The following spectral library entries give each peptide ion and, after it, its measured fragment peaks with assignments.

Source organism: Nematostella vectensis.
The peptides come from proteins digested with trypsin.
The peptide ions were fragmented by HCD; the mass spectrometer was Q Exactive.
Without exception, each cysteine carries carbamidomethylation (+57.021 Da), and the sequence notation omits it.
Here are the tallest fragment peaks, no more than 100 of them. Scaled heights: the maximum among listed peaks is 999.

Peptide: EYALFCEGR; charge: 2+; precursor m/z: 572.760
[84.045,114] immonium E-18
[84.081,121]
[86.097,999] immonium L/I
[87.056,116]
[101.071,213]
[102.055,53] a1
[110.072,110]
[112.087,29] immonium R-17
[115.087,17]
[120.081,357] immonium F
[127.087,26]
[129.102,205]
[130.086,69]
[136.076,471] immonium Y
[147.113,125]
[155.081,42]
[157.060,32]
[157.134,105] int. AL-28
[158.092,40] y1-17
[159.092,28]
[165.102,27]
[169.097,27]
[171.113,29]
[173.128,67]
[175.119,107] y1
[183.113,39]
[185.056,43]
[185.129,50] int. AL
[186.087,45]
[186.123,84]
[200.139,44]
[201.124,65]
[202.083,91]
[207.113,43]
[214.118,36]
[215.139,44]
[219.110,29]
[220.097,30]
[228.134,33]
[229.118,95]
[230.077,25]
[232.140,138] y2
[233.164,62] int. LF-28
[234.144,71]
[235.105,21]
[235.145,42]
[237.122,19]
[244.165,88]
[247.107,203]
[253.130,25]
[256.129,29]
[261.160,25] int. LF
[263.139,27]
[265.118,410] a2
[275.102,85] b2-18
[289.162,40]
[290.081,26] int. CE
[292.129,45]
[293.113,156] b2
[313.115,37]
[318.145,58]
[329.147,29]
[330.140,91]
[334.644,31] y5^2
[343.161,168]
[346.140,150] b3-18
[347.229,60]
[357.251,25]
[360.199,77]
[361.180,86] y3
[364.151,74] b3
[367.161,68]
[371.230,49]
[391.191,35]
[397.209,26]
[414.236,54]
[431.227,39]
[459.219,24] b4-18
[463.790,57]
[504.186,30] y4-17
[516.289,206]
[521.214,298] y4
[563.802,30]
[564.293,49]
[630.315,34]
[646.413,38]
[648.372,44]
[658.313,51]
[668.167,17]
[668.281,569] y5
[670.274,53]
[702.367,246]
[717.452,146]
[781.366,224] y6
[801.445,32]
[802.435,32]
[805.375,54]
[816.514,70]
[852.402,250] y7
[916.482,27]
Match probability: 99%

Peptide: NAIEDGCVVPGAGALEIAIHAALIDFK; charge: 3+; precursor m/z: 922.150
[201.123,18]
[215.139,23] int. IE-28
[218.059,29] int. GC
[226.118,100] int. PGA
[232.111,20] int. CV-28
[235.092,51]
[240.135,76]
[243.134,52] int. IE
[254.150,29] int. VPG
[260.108,20] int. CV
[266.079,22]
[271.176,26] a3
[281.161,72] b3-18
[282.145,66] b3-17
[283.140,52] int. PGAG
[284.089,21]
[294.181,289] y2
[299.171,488] b3
[317.128,93] int. GCV
[333.087,80] int. DGC
[341.146,74]
[354.178,100] int. PGAGA
[358.163,26] int. IED
[409.208,124] y3
[428.214,64] b4
[432.154,84] int. DGCV
[439.265,46]
[444.115,20]
[452.178,53]
[462.128,18] int. EDGC
[467.261,85] int. PGAGAL
[470.187,50]
[522.293,57] y4
[531.223,68]
[551.311,22]
[561.196,48]
[582.249,22] b6-18
[586.824,24]
[596.306,121]
[597.300,22]
[600.265,21] b6
[613.866,17]
[632.269,26]
[635.376,48] y5
[643.364,23]
[660.270,29]
[690.435,22]
[706.408,73] y6
[709.388,57]
[743.254,17]
[757.422,59]
[757.922,73]
[760.294,57] b7
[773.352,23]
[777.454,57] y7
[780.426,88]
[791.457,25] y15^2
[805.455,24]
[808.451,24]
[855.473,17] y17^2
[855.980,23] y17^2 isotope
[859.361,61] b8
[886.442,17]
[893.502,57]
[895.008,68] y18-18^2
[904.008,816] y18^2
[904.508,999] y18^2 isotope
[909.522,18]
[914.508,178] y8
[927.496,24]
[934.513,19]
[953.541,218] y19^2
[954.044,308] y19^2 isotope
[958.441,45] b9
[967.295,17]
[1003.070,31] y20^2
[1003.575,58] y20^2 isotope
[1017.533,18]
[1027.595,85] y9
[1030.567,56]
[1098.632,162] y10
[1101.598,28]
[1112.105,23]
[1173.646,19]
[1211.716,101] y11
[1224.662,20]
[1225.148,19]
[1225.630,22]
[1233.635,52] y24^2
[1235.664,47]
[1285.717,27]
[1340.770,92] y12
[1341.750,66]
[1398.807,84]
[1453.836,54] y13
[1513.838,130]
[1581.899,82] y15
[1710.943,18]
[1807.011,362] y18
[1809.990,20]
Match probability: 99%

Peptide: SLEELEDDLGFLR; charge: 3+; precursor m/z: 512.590
[109.202,11]
[110.072,20]
[111.044,83]
[120.081,325] immonium F
[128.107,13]
[129.055,97]
[129.103,57]
[130.087,20]
[136.076,62]
[147.065,64]
[156.113,20]
[158.092,15] y1-17
[163.087,130]
[169.134,53]
[171.114,18] int. LG
[173.129,308] a2
[175.119,172] y1
[177.103,29] int. GF-28
[183.113,30] b2-18
[185.165,30]
[187.144,22]
[191.082,60]
[197.128,66]
[199.180,15]
[201.123,272] b2
[205.098,23] int. GF
[213.088,18]
[215.139,74] int. LE-28
[217.081,19]
[218.139,19] y3^2
[227.066,19]
[229.118,20] int. DL
[231.061,32] int. DD
[237.296,17]
[240.099,14]
[243.134,86] int. LE
[245.128,14]
[258.108,25]
[259.092,130] int. EE
[262.120,22]
[271.177,82] y2-17
[288.203,116] y2
[312.155,25] b3-18
[326.172,15]
[330.165,91] b3
[341.217,16]
[342.093,24] int. EDD-18
[342.202,19]
[345.143,16]
[354.164,49] int. LEE-18
[358.162,24] int. LED
[360.106,21] int. EDD
[360.153,25]
[360.700,52]
[372.176,33] int. LEE
[400.693,23]
[435.273,109] y3
[436.271,18]
[439.709,14]
[441.201,24] b4-18
[459.207,115] b4
[470.258,30]
[473.187,26] int. LEDD
[492.293,999] y4
[499.303,24]
[539.285,17] y9^2
[554.285,24] b5-18
[556.318,20]
[569.331,24]
[572.293,31] b5
[605.378,169] y5
[720.399,173] y6
[734.392,26]
[817.407,21]
[834.435,25]
[835.429,89] y7
[1496.559,17]
Match probability: 99%

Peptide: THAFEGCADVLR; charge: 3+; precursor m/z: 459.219
[97.937,48]
[101.071,34]
[102.055,63] immonium E
[104.053,47]
[110.071,172] immonium H
[116.017,306]
[116.071,35]
[120.081,510] immonium F
[129.066,58]
[129.102,328]
[130.050,42]
[130.086,66]
[133.043,453] immonium C(cam)
[136.076,725]
[141.066,50]
[141.102,49]
[143.118,222]
[147.113,180]
[157.097,135]
[157.134,64]
[158.092,54] y1-17
[159.112,39]
[169.060,46]
[171.113,228]
[175.119,665] y1
[185.091,50]
[185.128,95]
[185.164,105]
[187.071,124]
[187.107,119]
[195.087,60]
[197.129,266]
[214.629,196]
[215.101,43]
[226.155,135]
[233.608,34]
[235.144,610]
[239.114,353] b2
[242.150,72]
[244.165,630]
[250.156,34]
[260.197,39]
[263.139,161]
[271.175,133] y2-17
[276.166,125]
[284.197,147]
[285.173,187]
[286.138,42] int. ADV
[288.202,319] y2
[292.137,33] b3-18
[299.139,112]
[310.151,423] b3
[311.171,39]
[319.685,69]
[322.149,57] b6^2
[323.170,53]
[331.197,137]
[341.181,100]
[374.196,40]
[387.271,721] y3
[410.239,239]
[412.220,113]
[428.250,679]
[457.220,363] b4
[462.254,42]
[464.192,153]
[472.286,175]
[478.207,46]
[486.284,34]
[492.263,42]
[502.298,999] y4
[527.317,186]
[528.330,41]
[559.290,44]
[563.261,373]
[569.339,228]
[573.334,888] y5
[586.259,166] b5
[596.811,54]
[628.307,163]
[634.296,887]
[642.295,53]
[643.286,206] b6
[646.316,126]
[656.371,747]
[660.304,109]
[694.291,48]
[712.305,118]
[713.295,42]
[727.373,129]
[728.364,44]
[733.363,66] y6
[745.385,285]
[747.383,183]
[748.373,39]
[785.297,41] b7-18
[790.389,38] y7
[803.313,61] b7
[804.403,640]
[837.473,55]
Match probability: 99%

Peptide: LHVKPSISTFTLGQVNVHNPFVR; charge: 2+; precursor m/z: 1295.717
[178.134,25]
[207.160,12]
[209.139,29] int. HV-28
[223.155,60] a2
[228.170,110] int. VK
[234.123,134]
[234.772,23]
[234.800,29]
[234.884,27]
[234.911,34]
[235.023,13]
[237.134,89] int. HV
[251.150,912] b2
[265.128,14]
[274.187,14] y2
[298.176,12] int. PSI
[332.208,47] b3-18
[350.218,999] b3
[365.229,73] int. HVK
[375.213,12]
[426.269,16] int. KPSI
[460.302,12] b4-18
[478.313,201] b4
[490.278,26]
[501.283,15] y4-17
[518.308,235] y4
[575.369,15] b5
[615.322,23] y5-17
[632.351,129] y5
[644.392,13] b6-18
[647.391,11]
[662.400,32] b6
[747.492,18] a7
[757.471,33] b7-18
[769.408,118] y6
[775.480,120] b7
[862.511,38] b8
[868.476,44] y7
[945.549,11] b9-18
[963.560,26] b9
[965.513,12]
[982.519,106] y8
[1048.561,18]
[1057.062,138] y19^2
[1081.588,66] y9
[1110.626,38] b10
[1112.107,31] y20-18^2
[1112.601,65] y20-17^2
[1121.108,302] y20^2
[1161.646,11] y21-18^2
[1162.132,15] y21-17^2
[1170.643,139] y21^2
[1193.659,13] b11-18
[1209.642,42] y10
[1211.686,32] b11
[1239.181,47] y22^2
[1265.708,14]
[1266.669,176] y11
[1268.689,25]
[1273.704,26]
[1277.721,16]
[1278.199,48]
[1280.720,11]
[1286.725,79]
[1287.212,220] precursor-17^2
[1288.663,18]
[1306.759,15] b12-18
[1324.761,53] b12
[1379.754,74] y12
[1381.780,26] b13
[1480.800,101] y13
[1509.833,31] b14
[1595.821,19]
[1608.901,30] b15
[1609.885,30]
[1627.876,67] y14
[1723.915,22]
[1728.913,62] y15
[1798.948,14]
[1815.944,206] y16
[1822.025,35] b17
[1929.041,30] y17
[1940.014,14]
[1959.088,35] b18
[1960.061,35]
[1961.096,13]
[2016.070,42] y18
[2069.127,14]
[2073.136,48] b19
[2074.111,58]
[2095.111,23] y19-18
[2096.104,63] y19-17
[2113.135,790] y19
[2115.098,322]
[2116.166,18]
[2241.210,50] y20
[2340.241,16]
[2341.310,25]
[2416.370,20]
[2417.334,29]
Match probability: 99%